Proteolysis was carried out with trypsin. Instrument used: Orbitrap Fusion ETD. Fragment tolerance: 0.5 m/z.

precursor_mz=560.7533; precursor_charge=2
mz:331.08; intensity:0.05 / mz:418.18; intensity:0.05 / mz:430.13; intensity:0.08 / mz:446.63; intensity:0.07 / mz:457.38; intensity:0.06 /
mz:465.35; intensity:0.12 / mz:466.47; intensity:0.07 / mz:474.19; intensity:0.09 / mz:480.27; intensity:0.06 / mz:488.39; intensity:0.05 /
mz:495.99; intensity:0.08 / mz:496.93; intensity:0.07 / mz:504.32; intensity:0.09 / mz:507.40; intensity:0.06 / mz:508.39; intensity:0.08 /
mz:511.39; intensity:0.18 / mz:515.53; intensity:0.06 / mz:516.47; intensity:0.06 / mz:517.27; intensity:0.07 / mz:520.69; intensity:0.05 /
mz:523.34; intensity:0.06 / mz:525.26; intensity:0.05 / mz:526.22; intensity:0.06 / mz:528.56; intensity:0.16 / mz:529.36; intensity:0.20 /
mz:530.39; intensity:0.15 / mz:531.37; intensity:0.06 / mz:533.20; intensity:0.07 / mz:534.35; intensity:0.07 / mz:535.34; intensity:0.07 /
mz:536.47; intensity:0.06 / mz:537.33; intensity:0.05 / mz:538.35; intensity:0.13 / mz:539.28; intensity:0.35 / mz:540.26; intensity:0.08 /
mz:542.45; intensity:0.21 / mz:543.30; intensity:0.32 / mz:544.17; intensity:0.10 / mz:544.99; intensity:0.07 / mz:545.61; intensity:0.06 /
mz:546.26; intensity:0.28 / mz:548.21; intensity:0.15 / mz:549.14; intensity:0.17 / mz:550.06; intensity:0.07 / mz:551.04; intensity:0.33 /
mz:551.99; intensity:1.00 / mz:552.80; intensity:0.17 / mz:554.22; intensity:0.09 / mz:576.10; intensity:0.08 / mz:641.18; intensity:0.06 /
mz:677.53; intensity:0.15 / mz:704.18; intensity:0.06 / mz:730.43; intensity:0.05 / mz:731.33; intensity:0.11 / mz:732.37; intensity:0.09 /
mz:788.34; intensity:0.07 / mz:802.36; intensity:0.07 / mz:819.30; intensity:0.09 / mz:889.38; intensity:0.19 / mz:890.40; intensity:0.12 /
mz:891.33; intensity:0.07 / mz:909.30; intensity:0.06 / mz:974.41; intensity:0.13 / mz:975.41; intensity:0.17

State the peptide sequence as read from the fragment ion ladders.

The neutral mass of the precursor (m/z 560.7533, 2+) is 1119.492 Da.

y ladder (C-terminus first), start = water + proton (19.018):
y ion 480.27: +461.25 = a gap (residues unknown)
y ion 731.33: +251.06 = a gap that fits H + N (order open)
y ion 802.36: +71.03 = A
y ion 889.38: +87.02 = S
MH+ exceeds the last y ion by 231.12, corresponding to a gap that fits A + C(+57.02) (order open)

b series, read from the N-terminus, beginning at a proton (1.007):
b ion 504.32: +503.31 = a gap (residues unknown)
b ion 641.18: +136.86 = H
b ion 788.34: +147.16 = F
b ion 974.41: +186.07 = W
Last b ion to whole peptide (MH+, less water): 128.08 = K/Q

Joining the ladders at b 504.32 and y 731.33: 114.14 = N

Putting the steps together: [gap 231.12]SANHFW(K/Q). This is not a full sequence.

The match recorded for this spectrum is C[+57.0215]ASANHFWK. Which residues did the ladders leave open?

231.12 = C[+57.0215]A (calculated 231.068)
The peptide's calculated mass is 1119.492 Da.

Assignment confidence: 99%
Annotation: {"551.99": "parent-H2O++", "889.38": "y7+", "974.41": "b8+", "890.40": "y7+ M+1", "731.33": "y5+", "504.32": "b5+", "788.34": "b7+", "802.36": "y6+", "480.27": "y3+", "641.18": "b6+"}